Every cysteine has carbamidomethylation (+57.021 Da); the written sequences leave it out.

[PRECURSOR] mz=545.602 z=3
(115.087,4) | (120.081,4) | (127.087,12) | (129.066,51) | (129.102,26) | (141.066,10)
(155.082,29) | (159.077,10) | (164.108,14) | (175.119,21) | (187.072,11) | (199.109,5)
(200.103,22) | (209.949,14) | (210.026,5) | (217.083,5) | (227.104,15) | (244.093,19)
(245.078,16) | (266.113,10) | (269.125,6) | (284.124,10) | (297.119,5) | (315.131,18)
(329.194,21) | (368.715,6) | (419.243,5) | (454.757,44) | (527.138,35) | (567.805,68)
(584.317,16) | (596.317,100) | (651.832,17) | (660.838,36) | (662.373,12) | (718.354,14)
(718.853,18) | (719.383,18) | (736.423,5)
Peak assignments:
y1+: 175.119
y3+: 329.194
y7+: 736.423
y7++: 368.715
y8++: 419.243
y9++: 454.757
y11++: 567.805
y12++: 596.317
y13++: 660.838
y14++: 718.354
b2+: 129.066
b3+: 200.103
b4+: 315.131
y6-NH3+: 662.373
y13-H2O++: 651.832
b4-H2O+: 297.119
int(GP-CO): 127.087
int(TG-H2O): 141.066
int(GP): 155.082
int(TG): 159.077
int(AD): 187.072
int(PE-CO): 199.109
int(DE-CO): 217.083
int(PE): 227.104
int(GAD): 244.093
int(DE): 245.078
int(EGP-H2O): 266.113
int(EGP): 284.124
y14++ 13C: 718.853
Assignment: AGADEGPEATGPPRPGR (99%)
Modified residues: none
Bonds covered: 10 of 16
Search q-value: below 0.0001
Observed mass: 1633.784 Da
Order taken from the database: A1-G2, P7-E8, G11-R14, P15-G16

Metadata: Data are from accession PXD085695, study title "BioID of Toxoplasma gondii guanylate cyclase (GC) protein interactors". The sample was taken from Toxoplasma gondii RH. Digestion: trypsin. Note that the instrument was Q Exactive.